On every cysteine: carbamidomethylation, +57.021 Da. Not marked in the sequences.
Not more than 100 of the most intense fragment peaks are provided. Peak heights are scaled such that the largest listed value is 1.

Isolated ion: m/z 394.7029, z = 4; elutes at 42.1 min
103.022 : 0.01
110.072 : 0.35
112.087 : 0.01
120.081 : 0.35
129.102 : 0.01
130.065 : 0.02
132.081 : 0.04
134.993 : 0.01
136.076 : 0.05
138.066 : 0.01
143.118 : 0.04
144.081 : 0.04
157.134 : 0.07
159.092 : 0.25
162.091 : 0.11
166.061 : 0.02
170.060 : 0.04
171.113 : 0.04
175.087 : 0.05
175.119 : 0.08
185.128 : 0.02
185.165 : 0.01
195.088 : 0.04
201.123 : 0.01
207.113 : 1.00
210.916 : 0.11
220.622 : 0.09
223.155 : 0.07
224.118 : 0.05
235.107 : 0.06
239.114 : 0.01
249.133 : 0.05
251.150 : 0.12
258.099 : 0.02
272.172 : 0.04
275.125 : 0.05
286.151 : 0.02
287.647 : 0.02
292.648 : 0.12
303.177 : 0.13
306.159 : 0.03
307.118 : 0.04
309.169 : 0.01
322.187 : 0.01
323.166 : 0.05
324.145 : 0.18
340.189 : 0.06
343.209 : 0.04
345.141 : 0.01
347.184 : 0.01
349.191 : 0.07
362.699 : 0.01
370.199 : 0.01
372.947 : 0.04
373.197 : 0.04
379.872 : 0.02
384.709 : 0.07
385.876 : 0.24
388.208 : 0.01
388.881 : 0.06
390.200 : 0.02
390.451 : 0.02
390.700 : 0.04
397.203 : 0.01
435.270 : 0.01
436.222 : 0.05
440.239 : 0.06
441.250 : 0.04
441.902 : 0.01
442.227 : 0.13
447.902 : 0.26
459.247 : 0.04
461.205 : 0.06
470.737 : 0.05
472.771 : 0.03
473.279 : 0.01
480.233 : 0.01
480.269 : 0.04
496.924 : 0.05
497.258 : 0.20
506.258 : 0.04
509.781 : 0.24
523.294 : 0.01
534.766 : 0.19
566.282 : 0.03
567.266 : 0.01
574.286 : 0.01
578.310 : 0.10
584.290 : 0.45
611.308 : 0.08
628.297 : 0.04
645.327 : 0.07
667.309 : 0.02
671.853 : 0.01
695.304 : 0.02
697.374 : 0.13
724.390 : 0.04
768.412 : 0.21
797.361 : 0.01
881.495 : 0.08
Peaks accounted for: 110.072 = H immonium, 112.087 = R-NH3 immonium, 120.081 = F immonium, 157.134 = internal LA-CO, 159.092 = W immonium, 175.119 = y1, 185.128 = internal LA, 195.088 = internal GH, 201.123 = internal LS, 207.113 = a2, 220.622 = y3^2, 223.155 = internal HL-CO, 235.107 = b2, 249.133 = y4^2, 251.150 = internal HL, 275.125 = internal HH, 286.151 = y2-NH3, 292.648 = y5^2, 303.177 = y2, 322.187 = internal HLA, 324.145 = internal WH, 340.189 = y9^3, 349.191 = y6^2, 372.947 = y12^4, 373.197 = y12^4 13C, 384.709 = y7^2, 385.876 = y10^3, 388.208 = internal HHL, 390.200 = precursor-H2O^4, 390.451 = precursor-NH3^4, 435.270 = internal HLAL, 440.239 = y3, 441.250 = y8^2, 447.902 = y11^3, 459.247 = internal HHLA, 461.205 = internal WHH, 480.233 = y4-NH3, 496.924 = y12^3, 497.258 = y4, 509.781 = y9^2, 566.282 = y5-H2O, 567.266 = y5-NH3, 574.286 = internal WHHL, 578.310 = y10^2, 584.290 = y5, 667.309 = a5, 695.304 = b5, 697.374 = y6, 768.412 = y7, 881.495 = y8
Peptide candidates: {"SFWHHLALSGHQR": "99%"}
Mods: none
Elemental formula: C72H102N24O17
Bond coverage: 12 of 12
Protein: Zinc finger protein 322 (ZNF322, Q6U7Q0)
Location: 107-119
Species: Homo sapiens
Measured neutral mass: 1574.782 Da
Order taken from the database: none

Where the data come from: The sample is from Homo sapiens. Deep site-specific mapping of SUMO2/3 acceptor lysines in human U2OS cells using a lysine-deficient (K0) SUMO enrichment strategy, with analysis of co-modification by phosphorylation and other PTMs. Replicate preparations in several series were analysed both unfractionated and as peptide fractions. Sample details: strain: U2OS; material: cells; method: Q Exactive HF. Proteins were subjected to digestion with trypsin. Precursors were fragmented using HCD.